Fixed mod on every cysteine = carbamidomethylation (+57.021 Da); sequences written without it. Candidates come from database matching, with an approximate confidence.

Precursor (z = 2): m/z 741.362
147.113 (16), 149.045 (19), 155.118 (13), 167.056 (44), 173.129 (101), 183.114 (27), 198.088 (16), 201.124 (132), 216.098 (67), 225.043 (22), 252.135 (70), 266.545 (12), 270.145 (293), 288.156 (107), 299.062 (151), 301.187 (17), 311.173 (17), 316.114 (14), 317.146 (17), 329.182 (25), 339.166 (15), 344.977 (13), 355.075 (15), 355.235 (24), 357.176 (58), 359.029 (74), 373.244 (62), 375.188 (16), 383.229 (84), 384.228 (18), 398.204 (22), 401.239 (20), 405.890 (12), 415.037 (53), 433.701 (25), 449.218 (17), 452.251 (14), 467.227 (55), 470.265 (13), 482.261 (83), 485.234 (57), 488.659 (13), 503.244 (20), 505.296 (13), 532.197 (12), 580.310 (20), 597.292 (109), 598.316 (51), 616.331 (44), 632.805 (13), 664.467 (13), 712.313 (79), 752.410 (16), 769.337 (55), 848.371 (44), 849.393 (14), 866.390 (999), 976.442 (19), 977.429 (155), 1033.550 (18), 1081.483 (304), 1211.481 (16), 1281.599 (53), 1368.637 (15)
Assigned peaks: 147.11 y(1) +K, 482.26 y(4) +FST, 597.29 y(5) +D, 712.31 y(6) +N[Deamidated], 769.34 y(7) +G, 866.39 y(8) +P, 433.70 y(8)++, 1081.48 y(10) +SQ, 1281.60 y(12) +SI, 1368.64 y(13) +S, 201.12 b(2) +IS, 288.16 b(3) +S, 401.24 b(4) +I, 616.33 b(6) +SQ, 976.44 y(9)-H2O, 977.43 y(9)-NH3, 183.11 b(2)-H2O, 270.15 b(3)-H2O, 383.23 b(4)-H2O, 470.27 b(5)-H2O, 598.32 b(6)-H2O, 173.13 a(2), 373.24 a(4), 198.09 internal SQ-H2O, 216.10 internal SQ, 311.17 internal ISQ-H2O, 329.18 internal ISQ, 375.19 internal SSIS
Peptide: ISSISQPGN[Deamidated]DFSTK
ID confidence: 99%
Matched intensity: 74%
Species: Homo sapiens
Observed mass: 1480.709 Da

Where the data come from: Taxonomy: Homo sapiens. Digested with trypsin. Ion dissociation was performed by HCD.